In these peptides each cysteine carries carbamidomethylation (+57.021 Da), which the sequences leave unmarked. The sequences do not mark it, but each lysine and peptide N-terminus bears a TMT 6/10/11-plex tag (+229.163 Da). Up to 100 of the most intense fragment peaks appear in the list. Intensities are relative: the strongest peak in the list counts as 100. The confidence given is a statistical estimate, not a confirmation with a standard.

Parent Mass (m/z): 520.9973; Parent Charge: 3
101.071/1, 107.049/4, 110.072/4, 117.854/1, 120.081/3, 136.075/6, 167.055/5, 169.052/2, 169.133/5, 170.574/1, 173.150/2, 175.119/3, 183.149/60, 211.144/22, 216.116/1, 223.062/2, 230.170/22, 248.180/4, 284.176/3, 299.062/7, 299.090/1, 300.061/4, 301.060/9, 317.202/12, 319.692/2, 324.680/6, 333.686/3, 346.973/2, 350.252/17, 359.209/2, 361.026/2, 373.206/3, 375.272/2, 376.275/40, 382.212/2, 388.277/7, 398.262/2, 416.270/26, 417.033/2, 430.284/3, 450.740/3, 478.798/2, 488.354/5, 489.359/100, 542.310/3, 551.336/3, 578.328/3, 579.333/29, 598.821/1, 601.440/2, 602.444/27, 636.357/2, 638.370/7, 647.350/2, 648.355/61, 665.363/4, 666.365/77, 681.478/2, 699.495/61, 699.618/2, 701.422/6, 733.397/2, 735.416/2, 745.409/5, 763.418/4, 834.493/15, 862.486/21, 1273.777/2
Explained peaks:
376.275 y1
489.359 y2
602.444 y3
699.495 y4
350.252 y4++
317.202 b1
416.270 b2
579.333 b3
666.365 b4
763.418 b5
862.486 b6
398.262 b2-H2O
648.355 b4-H2O
745.409 b5-H2O
388.277 a2
551.336 a3
638.370 a4
834.493 a6
183.149 PI-CO internal
211.144 PI internal
136.075 imm. Y
230.170 whole tag
Proposed peptide: SVYSPVPILK
Confidence: 99%
Calculated monoisotopic mass: 1559.9693 Da; Mass error: +0.5 ppm; Backbone bonds with an ion: 9 of 9; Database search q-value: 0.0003; Residues the ladder does not order: none

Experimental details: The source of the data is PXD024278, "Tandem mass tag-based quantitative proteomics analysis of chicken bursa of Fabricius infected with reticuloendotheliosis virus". Source organism: Gallus gallus. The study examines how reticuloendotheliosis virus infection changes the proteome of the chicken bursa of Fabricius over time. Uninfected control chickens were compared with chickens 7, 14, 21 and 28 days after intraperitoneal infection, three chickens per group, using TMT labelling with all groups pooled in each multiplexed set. Conditions of this sample: strain: specific-pathogen-free chicken; material: bursa of Fabricius; fraction: 5. Digested with trypsin. Measured on Q Exactive Plus (HCD).